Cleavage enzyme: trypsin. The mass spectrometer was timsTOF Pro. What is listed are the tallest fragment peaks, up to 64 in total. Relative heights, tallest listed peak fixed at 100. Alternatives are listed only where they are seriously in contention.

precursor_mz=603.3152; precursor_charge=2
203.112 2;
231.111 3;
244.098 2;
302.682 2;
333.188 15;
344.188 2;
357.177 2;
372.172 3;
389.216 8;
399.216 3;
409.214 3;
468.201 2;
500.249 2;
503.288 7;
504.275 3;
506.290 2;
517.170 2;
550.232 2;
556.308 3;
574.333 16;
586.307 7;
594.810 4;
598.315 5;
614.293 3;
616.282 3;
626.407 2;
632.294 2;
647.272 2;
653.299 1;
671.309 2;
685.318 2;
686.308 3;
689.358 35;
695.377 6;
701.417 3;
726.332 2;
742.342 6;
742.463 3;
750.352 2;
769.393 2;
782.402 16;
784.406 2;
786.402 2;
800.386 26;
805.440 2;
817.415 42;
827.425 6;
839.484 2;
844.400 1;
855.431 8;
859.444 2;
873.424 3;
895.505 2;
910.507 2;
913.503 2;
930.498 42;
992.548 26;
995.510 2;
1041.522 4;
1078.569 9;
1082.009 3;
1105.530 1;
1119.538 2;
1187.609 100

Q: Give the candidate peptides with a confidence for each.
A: QFIQDAGIWK (confidence 0.99)

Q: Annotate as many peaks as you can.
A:
333.188 y2
357.177 int IQD
389.216 b3
409.214 y7²⁺
500.249 b4-NH3
503.288 y4
574.333 y5
594.810 prec-NH3²⁺
614.293 b5-H2O
632.294 b5
685.318 b6-H2O
686.308 b6-NH3
689.358 y6
742.342 b7-H2O
800.386 y7-NH3
817.415 y7
855.431 b8-H2O
873.424 b8
930.498 y8
1041.522 b9-H2O